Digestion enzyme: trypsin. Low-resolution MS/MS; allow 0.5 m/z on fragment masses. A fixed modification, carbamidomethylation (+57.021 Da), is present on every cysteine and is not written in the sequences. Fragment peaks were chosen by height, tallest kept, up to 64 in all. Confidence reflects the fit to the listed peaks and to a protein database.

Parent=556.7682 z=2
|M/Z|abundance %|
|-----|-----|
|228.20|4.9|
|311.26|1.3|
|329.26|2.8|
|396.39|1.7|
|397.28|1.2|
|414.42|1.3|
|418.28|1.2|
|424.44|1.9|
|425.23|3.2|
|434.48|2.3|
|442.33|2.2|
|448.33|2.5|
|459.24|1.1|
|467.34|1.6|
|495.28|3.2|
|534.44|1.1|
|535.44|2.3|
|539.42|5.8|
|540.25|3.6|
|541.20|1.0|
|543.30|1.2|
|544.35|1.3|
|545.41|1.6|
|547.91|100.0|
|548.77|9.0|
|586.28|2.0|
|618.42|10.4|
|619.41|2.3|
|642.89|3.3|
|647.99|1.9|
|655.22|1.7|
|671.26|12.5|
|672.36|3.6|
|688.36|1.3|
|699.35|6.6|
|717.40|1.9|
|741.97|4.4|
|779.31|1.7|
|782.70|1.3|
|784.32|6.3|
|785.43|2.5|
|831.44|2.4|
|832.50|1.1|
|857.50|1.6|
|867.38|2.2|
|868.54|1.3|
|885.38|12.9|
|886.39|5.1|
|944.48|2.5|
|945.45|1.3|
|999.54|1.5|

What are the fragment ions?
671.26 → y5
784.32 → y6 +I
885.38 → y7 +T
228.20 → b2 +LN
329.26 → b3 +T
442.33 → b4 +I
688.36 → b6 +MD
867.38 → y7-H2O
547.91 → precursor-H2O(2+)
672.36 → y5 isotope
785.43 → y6 isotope
868.54 → y7-H2O isotope
886.39 → y7 isotope

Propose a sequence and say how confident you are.
LNTIMDYDK
Confidence in the match: 99%

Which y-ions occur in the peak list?
y5, y6 and y7.

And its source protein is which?
ABC-type glutathione-S-conjugate transporter (A0A8W8KS48), residues 1522 to 1530; the same sequence is also encoded elsewhere (other genes: 1).